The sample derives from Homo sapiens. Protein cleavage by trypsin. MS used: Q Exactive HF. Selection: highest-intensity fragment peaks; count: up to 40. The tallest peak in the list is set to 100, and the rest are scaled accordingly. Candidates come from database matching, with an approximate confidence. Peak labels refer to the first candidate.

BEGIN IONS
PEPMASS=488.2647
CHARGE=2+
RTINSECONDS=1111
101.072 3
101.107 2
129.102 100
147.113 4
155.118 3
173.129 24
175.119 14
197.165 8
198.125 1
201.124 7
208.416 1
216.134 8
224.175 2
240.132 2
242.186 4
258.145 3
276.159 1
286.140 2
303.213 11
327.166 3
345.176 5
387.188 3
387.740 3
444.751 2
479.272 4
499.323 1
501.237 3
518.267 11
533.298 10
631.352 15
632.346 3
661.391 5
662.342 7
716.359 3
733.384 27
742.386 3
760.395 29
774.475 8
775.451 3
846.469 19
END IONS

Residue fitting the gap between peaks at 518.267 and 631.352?
Difference 113.085, in line with leucine or isoleucine (L/I) (residue mass 113.084).

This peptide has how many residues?
It has 8 residues.

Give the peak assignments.
175.119 y1, 518.267 y4, 631.352 y5, 760.395 y6, 444.751 y7²⁺, 216.134 b2, 345.176 b3, 501.237 y4-NH3, 742.386 y6-H2O, 198.125 b2-H2O, 327.166 b3-H2O, 101.072 immonium Q, 101.107 immonium K

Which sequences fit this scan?
- SKEINQTR	99%

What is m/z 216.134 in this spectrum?
m/z 216.134 is identified as b2, representing the first 2 residues (SK), charge 1+.

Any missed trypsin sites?
Uncut after K2; total 1.

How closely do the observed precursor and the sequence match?
The m/z should be 488.2645 in theory, so the error is +0.3 ppm.

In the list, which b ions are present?
b2 and b3.